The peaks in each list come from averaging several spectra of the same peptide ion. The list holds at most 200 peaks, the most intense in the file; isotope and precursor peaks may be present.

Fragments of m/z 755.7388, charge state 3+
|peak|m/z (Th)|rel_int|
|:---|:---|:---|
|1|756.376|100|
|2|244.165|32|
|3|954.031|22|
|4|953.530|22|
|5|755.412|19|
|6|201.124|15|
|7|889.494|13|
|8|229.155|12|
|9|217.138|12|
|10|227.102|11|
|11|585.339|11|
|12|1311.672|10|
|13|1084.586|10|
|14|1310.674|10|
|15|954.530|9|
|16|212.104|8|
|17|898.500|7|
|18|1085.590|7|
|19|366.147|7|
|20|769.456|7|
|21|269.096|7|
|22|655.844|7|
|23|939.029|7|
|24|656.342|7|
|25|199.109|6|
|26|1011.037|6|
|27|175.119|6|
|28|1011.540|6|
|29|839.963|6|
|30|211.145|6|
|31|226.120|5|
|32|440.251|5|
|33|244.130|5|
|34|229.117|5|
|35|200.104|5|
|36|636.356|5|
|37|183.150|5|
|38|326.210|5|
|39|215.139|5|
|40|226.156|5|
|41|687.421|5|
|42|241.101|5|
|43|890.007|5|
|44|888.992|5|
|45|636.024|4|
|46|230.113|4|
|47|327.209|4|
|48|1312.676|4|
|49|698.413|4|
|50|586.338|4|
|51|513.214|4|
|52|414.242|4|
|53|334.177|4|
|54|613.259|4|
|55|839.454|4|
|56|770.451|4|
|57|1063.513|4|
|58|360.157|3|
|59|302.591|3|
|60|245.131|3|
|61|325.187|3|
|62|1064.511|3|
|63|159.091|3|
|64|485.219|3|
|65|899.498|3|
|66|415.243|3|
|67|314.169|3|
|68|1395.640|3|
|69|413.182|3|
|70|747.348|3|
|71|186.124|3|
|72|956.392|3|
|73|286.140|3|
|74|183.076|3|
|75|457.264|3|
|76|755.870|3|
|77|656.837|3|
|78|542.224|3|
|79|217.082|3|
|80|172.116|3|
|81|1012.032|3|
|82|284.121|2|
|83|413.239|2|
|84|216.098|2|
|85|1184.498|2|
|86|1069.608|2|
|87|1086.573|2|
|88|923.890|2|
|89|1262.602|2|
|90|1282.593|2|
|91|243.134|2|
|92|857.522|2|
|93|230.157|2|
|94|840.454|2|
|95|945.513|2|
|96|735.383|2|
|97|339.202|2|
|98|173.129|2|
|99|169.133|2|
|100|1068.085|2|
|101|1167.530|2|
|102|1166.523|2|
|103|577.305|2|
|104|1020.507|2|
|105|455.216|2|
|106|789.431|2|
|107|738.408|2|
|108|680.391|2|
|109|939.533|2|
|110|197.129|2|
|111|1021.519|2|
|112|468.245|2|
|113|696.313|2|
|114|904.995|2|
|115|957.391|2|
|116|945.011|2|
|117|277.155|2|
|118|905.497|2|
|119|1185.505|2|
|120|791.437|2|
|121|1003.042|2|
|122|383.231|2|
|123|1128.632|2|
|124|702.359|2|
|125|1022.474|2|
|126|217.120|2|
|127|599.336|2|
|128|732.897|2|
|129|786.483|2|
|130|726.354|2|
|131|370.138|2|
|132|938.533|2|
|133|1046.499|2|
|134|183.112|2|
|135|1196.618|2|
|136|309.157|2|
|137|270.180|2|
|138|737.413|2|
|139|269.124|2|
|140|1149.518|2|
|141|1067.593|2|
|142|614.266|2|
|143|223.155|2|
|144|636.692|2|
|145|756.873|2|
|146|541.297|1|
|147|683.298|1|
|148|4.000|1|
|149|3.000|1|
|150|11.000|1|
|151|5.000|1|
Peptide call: MLDPNLLRNEPDAVAEKLAR - 99%
Modifications: none
Theoretical neutral mass: 2264.1947 Da
Matched intensity: 23%
Taxon: Escherichia coli
Residues whose order the peaks leave open: M1-L2, N5-L6, L7-R8, P11-D12, A15-E16, K17-A19
Assignments: 175.119 y(1), 217.138 a(2), 244.165 y(4) 2+, 284.121 int PDA, 286.140 int DAV, 325.187 int PNL, 360.157 b(3), 468.245 b(8)-H2O 2+, 599.336 y(5)-NH3, 636.024 y(17) 3+, 636.356 y(17) 3+ isotope, 636.692 y(17) 3+ 2nd isotope, 687.421 y(6), 696.313 b(12)-NH3 2+, 769.456 y(7)-NH3, 770.451 y(7)-NH3 isotope, 786.483 y(7), 791.437 y(14) 2+, 839.454 y(15)-NH3 2+, 839.963 y(15)-NH3 2+ isotope, 840.454 y(15)-NH3 2+ 2nd isotope, 857.522 y(8), 904.995 y(16) 2+, 905.497 y(16) 2+ isotope, 945.011 b(17)-H2O 2+, 945.513 b(17)-H2O 2+ isotope, 953.530 b(8), 954.530 b(8) isotope, 1011.037 y(18) 2+, 1011.540 y(18) 2+ isotope, 1012.032 y(18) 2+ 2nd isotope, 1067.593 b(9), 1069.608 y(10), 1196.618 b(10)

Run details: The sample was taken from Escherichia coli. MS/MS fragmentation: HCD.